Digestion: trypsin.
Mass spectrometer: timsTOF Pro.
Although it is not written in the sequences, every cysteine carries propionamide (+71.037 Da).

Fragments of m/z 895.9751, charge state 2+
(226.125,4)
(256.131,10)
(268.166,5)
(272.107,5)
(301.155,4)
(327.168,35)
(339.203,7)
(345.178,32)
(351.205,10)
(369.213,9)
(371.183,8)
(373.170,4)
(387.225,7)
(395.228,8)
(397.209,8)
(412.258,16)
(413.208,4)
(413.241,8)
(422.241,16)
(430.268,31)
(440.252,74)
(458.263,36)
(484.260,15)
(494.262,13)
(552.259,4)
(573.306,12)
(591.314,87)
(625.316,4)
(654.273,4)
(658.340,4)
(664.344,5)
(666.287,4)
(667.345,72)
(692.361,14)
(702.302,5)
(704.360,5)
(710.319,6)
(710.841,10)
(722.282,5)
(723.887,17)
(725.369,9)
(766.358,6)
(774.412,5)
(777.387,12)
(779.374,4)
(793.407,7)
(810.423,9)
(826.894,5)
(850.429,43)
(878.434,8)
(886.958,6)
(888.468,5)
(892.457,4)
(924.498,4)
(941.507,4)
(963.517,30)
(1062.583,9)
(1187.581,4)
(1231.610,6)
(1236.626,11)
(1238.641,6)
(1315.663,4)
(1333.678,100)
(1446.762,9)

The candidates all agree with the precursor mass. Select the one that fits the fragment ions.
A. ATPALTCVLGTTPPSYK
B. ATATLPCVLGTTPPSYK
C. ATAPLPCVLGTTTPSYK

B, namely ATATLPCVLGTTPPSYK. b and y ions with a match: 10 for A, 17 for B and 5 for C.

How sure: 0.99
Identified fragments: [(397.209, "y3"), (494.262, "y4"), (591.314, "y5"), (692.361, "y6"), (793.407, "y7"), (850.429, "y8"), (963.517, "y9"), (1062.583, "y10"), (1236.626, "y11"), (1333.678, "y12"), (667.345, "y12²⁺"), (1446.762, "y13"), (723.887, "y13²⁺"), (774.412, "y14²⁺"), (345.178, "b4"), (458.263, "b5"), (941.507, "b9"), (573.306, "y5-H2O"), (1315.663, "y12-H2O"), (658.340, "y12-H2O²⁺"), (327.168, "b4-H2O"), (440.252, "b5-H2O"), (810.423, "b8-H2O"), (430.268, "a5"), (886.958, "p-H2O²⁺"), (272.107, "internal PC"), (387.225, "internal TATL"), (484.260, "internal LPCV")]